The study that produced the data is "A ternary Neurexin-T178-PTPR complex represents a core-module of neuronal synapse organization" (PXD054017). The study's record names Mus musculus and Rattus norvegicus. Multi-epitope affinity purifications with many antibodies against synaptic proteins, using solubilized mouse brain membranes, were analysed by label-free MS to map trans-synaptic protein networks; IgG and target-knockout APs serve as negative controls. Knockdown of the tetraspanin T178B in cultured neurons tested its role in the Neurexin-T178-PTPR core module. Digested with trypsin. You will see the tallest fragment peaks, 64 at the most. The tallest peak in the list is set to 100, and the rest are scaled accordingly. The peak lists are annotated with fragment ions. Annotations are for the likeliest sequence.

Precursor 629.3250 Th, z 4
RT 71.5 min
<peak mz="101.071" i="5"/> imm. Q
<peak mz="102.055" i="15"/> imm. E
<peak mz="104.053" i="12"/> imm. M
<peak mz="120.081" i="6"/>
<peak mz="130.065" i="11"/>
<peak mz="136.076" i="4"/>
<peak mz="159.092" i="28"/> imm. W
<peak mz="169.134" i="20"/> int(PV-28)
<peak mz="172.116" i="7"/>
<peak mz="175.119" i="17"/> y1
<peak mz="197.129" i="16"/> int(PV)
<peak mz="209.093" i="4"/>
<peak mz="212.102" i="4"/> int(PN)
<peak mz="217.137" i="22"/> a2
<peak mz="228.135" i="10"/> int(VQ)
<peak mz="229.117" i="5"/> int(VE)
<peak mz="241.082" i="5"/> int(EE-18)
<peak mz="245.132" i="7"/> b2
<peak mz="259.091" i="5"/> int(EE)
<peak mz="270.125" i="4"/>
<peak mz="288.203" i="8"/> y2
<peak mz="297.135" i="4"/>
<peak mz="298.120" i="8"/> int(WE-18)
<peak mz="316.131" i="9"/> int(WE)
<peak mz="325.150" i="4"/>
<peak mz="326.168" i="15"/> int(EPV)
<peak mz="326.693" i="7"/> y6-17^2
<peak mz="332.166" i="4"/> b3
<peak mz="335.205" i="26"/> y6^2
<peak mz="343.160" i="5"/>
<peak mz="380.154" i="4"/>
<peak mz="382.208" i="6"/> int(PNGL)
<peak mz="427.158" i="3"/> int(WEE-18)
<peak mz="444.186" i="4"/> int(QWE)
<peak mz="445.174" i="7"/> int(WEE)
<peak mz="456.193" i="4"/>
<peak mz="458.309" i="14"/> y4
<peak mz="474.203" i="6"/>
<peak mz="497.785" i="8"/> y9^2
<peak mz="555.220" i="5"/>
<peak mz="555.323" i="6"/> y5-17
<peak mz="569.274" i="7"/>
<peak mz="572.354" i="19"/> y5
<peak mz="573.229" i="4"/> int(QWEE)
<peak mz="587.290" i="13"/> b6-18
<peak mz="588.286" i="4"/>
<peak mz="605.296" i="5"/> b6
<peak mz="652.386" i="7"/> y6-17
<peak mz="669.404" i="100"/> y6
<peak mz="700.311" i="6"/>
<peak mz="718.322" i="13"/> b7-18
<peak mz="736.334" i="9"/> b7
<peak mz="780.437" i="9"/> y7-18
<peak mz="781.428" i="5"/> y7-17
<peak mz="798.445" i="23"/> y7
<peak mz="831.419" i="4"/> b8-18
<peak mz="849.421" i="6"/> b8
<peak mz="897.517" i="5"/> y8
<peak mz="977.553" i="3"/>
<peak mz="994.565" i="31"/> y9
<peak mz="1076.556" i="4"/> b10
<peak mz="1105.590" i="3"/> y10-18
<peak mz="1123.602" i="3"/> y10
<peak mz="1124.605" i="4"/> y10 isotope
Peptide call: MLSATTMIVQWEEPVEPNGLIR
Est. probability: 99%
Calculated mass: 2513.2658 Da
Mass error: +2.0 ppm
Observed mass: 2513.271 Da